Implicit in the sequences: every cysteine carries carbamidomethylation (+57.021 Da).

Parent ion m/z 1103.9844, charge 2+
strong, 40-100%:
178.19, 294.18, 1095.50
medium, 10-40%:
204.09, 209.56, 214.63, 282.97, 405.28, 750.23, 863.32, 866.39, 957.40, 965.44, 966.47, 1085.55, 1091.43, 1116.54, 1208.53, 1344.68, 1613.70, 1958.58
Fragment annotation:
- y2, 294.18
- b5, 750.23
- b6, 863.32
- y7, 866.39
- b15++, 957.40
- b8, 1091.43
- y9, 1116.54
- y11, 1344.68
Peptide: YCCEHLLDHITNNQDFK
Confidence: 0.90
Cleavages seen: 5 of 16 | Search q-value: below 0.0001 | Source protein: Protein phosphatase 1A (PPM1A, P35813) | Protein's organism: Homo sapiens | Stretches of unproven order: Y1-H5, L7-D8, H9-I10, T11-D15, F16-K17

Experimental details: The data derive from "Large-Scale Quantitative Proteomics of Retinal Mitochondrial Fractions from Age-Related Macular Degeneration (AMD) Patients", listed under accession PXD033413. The specimen is from Homo sapiens. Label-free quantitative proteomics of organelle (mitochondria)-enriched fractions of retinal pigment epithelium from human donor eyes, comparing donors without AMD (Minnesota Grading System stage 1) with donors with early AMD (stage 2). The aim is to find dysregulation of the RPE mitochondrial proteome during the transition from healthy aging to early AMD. Conditions of this sample: material: retinal pigment epithelium, organelle-enriched fraction; clinical group: early AMD (Minnesota Grading System stage 2). Proteolytic enzyme: trypsin. Mass spectrometer used: Orbitrap Fusion Lumos.